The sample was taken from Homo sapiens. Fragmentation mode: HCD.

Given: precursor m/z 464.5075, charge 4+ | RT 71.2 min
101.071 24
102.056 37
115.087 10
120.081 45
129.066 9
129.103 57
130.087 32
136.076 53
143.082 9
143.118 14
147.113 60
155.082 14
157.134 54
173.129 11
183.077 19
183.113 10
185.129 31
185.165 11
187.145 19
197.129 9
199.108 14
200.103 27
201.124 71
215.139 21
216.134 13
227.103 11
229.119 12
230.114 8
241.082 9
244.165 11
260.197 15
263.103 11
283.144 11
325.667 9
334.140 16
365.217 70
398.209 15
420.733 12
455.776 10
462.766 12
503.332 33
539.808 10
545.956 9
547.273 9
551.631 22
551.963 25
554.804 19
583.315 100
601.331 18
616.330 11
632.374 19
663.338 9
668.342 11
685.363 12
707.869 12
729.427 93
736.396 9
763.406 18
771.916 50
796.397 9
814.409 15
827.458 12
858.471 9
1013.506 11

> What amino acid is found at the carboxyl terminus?
Lysine, i.e. K.

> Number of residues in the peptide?
Length: 16 residues.

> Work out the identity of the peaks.
147.113: y1, 503.332: y4, 632.374: y5, 729.427: y6, 365.217: y6++, 858.471: y7, 736.396: y12++, 771.916: y13++, 185.129: b2, 129.103: y1-H2O, 130.087: y1-NH3, 420.733: y7-H2O++, 763.406: y13-NH3++, 157.134: a2, 101.071: immonium Q, 102.056: immonium E

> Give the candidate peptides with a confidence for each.
* IAQADRLTQEPESIRK	0.99